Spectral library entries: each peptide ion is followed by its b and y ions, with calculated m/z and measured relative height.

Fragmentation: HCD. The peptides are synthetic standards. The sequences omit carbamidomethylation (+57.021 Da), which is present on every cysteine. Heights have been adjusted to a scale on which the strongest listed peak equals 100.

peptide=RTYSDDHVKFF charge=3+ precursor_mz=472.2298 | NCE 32
166.086 88 y1
258.156 10 b2
313.155 17 y2
339.192 10 y5^2
396.706 14 y6^2
421.219 9 b3
438.186 62 b7^2
441.250 15 y3
487.720 13 b8^2
508.251 5 b4
540.318 8 y4
551.767 19 b9^2
623.278 48 b5
625.302 14 b10^2
738.305 100 b6
875.364 26 b7
974.433 14 b8

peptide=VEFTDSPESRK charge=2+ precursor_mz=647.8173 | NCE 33
147.113 1 y1
229.118 100 b2
303.214 1 y2
308.674 2 y5^2
352.190 10 y6^2
376.187 15 b3
390.246 20 y3
409.704 6 y7^2
460.228 17 y8^2
477.234 4 b4
519.289 3 y4
533.762 69 y9^2
592.261 5 b5
598.283 22 y10^2
616.341 59 y5
703.373 88 y6
818.400 66 y7
919.448 72 y8
1066.516 80 y9
1148.522 2 b10
1195.559 9 y10

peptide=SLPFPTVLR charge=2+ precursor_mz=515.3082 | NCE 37
175.119 7 y1
201.123 6 b2
288.203 2 y2
293.190 19 y5^2
298.176 4 b3
366.724 2 y6^2
387.271 4 y3
488.319 7 y4
585.372 100 y5
732.440 12 y6
829.493 37 y7